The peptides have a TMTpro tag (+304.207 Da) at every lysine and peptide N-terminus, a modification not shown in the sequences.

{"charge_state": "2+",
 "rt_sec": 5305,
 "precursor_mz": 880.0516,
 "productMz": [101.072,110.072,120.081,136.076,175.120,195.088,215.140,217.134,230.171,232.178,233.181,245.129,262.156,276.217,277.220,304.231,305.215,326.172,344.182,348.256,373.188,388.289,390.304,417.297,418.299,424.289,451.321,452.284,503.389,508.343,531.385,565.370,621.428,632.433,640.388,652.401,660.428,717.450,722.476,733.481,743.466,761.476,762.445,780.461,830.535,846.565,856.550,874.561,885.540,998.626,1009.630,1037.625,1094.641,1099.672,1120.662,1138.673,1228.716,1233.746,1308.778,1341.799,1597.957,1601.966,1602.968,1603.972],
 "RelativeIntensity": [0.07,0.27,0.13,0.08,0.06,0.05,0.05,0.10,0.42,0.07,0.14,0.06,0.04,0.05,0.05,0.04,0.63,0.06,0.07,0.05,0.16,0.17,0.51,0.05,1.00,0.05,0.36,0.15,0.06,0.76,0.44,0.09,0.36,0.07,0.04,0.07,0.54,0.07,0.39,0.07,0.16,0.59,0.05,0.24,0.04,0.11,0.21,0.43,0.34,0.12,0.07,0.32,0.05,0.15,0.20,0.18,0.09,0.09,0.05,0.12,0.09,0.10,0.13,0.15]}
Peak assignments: Y immonium (136.08), internal-TL (215.14), tag ion (305.22), internal-LET-H2O (326.17), internal-LET (344.18), a1 (390.30), b1 (418.30), y1 (451.32), a2 (503.39), y2 (508.34), b2 (531.39), y3 (621.43), a3 (632.43), b3 (660.43), y4 (722.48), a4 (733.48), b4-H2O (743.47), b4 (761.48), a5 (846.57), b5-H2O (856.55), b5 (874.56), y5 (885.54), y6 (998.63), a6 (1009.63), b6 (1037.63), y7 (1099.67), b7-H2O (1120.66), b7 (1138.67), y8 (1228.72), b8-H2O (1233.75), b9 (1308.78), y9 (1341.80)
Peptide: ILETLYTLGK (confidence 99%)
Modified residues: only the fixed ones
Elemental formula: C70[13C]14H141N13[15N]4O22
Theoretical neutral mass: 1758.0788 Da
Matched intensity: 72%
Cleavages seen: 9 of 9
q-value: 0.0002
Source protein: FHF complex subunit HOOK interacting protein 2A (Fhip2a, Q8CDM8)
Measured neutral mass: 1758.089 Da
Residues the ladder does not order: none

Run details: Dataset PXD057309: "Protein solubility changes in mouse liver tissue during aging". This sample is of Mus musculus origin. Protein digestion was performed with trypsin. These are HCD spectra acquired on Orbitrap Exploris 480.